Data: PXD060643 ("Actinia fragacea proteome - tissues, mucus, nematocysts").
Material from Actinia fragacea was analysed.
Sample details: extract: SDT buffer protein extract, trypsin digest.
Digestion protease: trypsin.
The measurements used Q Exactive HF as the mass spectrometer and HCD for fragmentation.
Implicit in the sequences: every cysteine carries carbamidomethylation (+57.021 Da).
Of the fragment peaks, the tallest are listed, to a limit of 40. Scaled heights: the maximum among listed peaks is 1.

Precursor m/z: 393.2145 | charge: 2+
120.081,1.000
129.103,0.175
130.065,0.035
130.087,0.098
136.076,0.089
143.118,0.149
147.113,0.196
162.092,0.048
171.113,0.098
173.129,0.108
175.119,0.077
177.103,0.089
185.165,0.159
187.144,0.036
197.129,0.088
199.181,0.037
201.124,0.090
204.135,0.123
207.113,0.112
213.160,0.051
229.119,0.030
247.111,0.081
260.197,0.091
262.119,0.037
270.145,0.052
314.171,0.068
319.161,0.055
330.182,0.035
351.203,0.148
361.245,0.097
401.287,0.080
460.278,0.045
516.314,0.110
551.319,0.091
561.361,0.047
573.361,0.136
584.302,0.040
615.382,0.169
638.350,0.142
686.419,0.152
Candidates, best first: {"FSSLFGK": "98%"}
Modified residues: none | Chemical formula: C38H56N8O10 | Precursor error: +3.2 ppm | Bond coverage: 5 of 6 | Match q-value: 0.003 | Measured neutral mass: 784.414 Da
Peak assignments:
120.081,1.000 (imm(F))
129.103,0.175 (y1-H2O)
130.065,0.035 (none)
130.087,0.098 (y1-NH3)
136.076,0.089 (none)
143.118,0.149 (none)
147.113,0.196 (y1)
162.092,0.048 (none)
171.113,0.098 (none)
173.129,0.108 (internal-SL-CO)
175.119,0.077 (none)
177.103,0.089 (none)
185.165,0.159 (none)
187.144,0.036 (none)
197.129,0.088 (none)
199.181,0.037 (none)
201.124,0.090 (internal-SL)
204.135,0.123 (y2)
207.113,0.112 (a2)
213.160,0.051 (none)
229.119,0.030 (none)
247.111,0.081 (none)
260.197,0.091 (none)
262.119,0.037 (none)
270.145,0.052 (none)
314.171,0.068 (none)
319.161,0.055 (none)
330.182,0.035 (none)
351.203,0.148 (y3)
361.245,0.097 (none)
401.287,0.080 (none)
460.278,0.045 (none)
516.314,0.110 (none)
551.319,0.091 (y5)
561.361,0.047 (none)
573.361,0.136 (none)
584.302,0.040 (none)
615.382,0.169 (none)
638.350,0.142 (y6)
686.419,0.152 (none)